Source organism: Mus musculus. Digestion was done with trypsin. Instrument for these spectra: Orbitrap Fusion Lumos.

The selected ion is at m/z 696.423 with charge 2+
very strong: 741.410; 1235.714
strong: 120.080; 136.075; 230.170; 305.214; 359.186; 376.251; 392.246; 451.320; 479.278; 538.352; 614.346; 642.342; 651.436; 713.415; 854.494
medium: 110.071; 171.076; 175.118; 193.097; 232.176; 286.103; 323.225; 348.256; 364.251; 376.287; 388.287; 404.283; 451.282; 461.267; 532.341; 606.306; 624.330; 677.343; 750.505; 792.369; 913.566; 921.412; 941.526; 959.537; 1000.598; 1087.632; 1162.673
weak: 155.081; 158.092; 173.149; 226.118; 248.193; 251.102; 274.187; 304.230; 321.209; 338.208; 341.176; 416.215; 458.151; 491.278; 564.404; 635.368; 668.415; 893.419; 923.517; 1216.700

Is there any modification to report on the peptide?
Yes, it bears a TMTpro tag on the N-terminus and a TMTpro tag on K7.

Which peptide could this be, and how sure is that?
  (tmtpro)-SSYVLSK(tmtpro) - firm, 99%

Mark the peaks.
b(4) (741.410); b(3) (642.342); y(2) (538.352); y(1) (451.320); cleaved tag (305.214); b(5) (854.494); y(3) (651.436); Y immonium (136.075); a(3) (614.346); b(1) (392.246); b(2) (479.278); a(4) (713.415); y(4) (750.505); b(6) (941.526); b(3)-H2O (624.330); y(6) (1000.598); y(5) (913.566); a(1) (364.251); a(2) (451.282); b(2)-H2O (461.267); internal SY (251.102); b(6)-H2O (923.517)

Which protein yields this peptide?
Glycerol-3-phosphate dehydrogenase, mitochondrial (Gpd2, Q64521), residues 191 to 197.

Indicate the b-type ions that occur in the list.
b1, b2, b3, b4, b5 and b6.

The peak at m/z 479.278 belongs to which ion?
m/z 479.278 is identified as b(2), representing the first 2 residues (SS), charge 1+.

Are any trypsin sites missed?
No missed cleavages.